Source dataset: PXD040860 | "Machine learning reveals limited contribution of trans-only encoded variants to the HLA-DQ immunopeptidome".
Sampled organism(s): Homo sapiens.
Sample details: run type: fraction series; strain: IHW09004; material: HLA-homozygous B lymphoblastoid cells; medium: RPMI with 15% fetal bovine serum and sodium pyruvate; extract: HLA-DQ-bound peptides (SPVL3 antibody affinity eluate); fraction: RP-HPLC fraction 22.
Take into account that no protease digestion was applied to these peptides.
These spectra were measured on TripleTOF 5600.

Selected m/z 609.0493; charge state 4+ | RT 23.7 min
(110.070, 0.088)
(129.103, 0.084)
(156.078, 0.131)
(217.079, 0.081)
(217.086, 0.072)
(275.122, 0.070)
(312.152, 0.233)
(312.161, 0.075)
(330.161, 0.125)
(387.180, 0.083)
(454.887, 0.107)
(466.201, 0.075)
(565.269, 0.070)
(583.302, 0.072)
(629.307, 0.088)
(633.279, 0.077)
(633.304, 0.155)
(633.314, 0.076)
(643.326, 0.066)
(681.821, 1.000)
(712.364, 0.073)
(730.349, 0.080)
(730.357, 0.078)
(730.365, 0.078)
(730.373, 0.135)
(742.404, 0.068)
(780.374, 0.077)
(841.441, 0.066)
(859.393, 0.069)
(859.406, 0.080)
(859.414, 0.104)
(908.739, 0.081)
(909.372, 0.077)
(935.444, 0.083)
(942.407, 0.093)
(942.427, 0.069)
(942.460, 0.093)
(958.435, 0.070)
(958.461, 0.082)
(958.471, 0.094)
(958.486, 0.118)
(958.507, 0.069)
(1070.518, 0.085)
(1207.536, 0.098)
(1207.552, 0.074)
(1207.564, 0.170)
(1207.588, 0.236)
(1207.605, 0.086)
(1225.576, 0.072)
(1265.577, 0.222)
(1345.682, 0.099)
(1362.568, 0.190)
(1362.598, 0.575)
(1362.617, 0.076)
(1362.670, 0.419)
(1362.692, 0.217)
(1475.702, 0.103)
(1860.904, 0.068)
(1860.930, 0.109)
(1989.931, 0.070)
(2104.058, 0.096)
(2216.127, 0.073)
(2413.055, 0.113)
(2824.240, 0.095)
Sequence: DTILETGEVIPPMKEFPDQHH
ID confidence: 0.99
Error: -0.0 ppm
Cleavages seen: 10 of 20
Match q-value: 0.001
Protein: NADH dehydrogenase [ubiquinone] 1 beta subcomplex subunit 6 (NDUFB6, O95139)
Protein positions: 108-128
Organism: Homo sapiens
Neutral mass: 2432.168 Da
Order not shown by the fragments: D1-T2, L4-G7, P12-K14, E15-F16, P17-H20
Interpreted peaks:
110.070  imm H
156.078  y1
217.079  b2
312.152  b3-H2O
330.161  b3
454.887  y11+++
633.279  y5
633.304  PMKEF internal
681.821  y11++
712.364  b7-H2O
730.365  b7
859.406  b8
909.372  y7
958.471  b9
1265.577  y10
1362.617  y11
1475.702  y12
2104.058  y18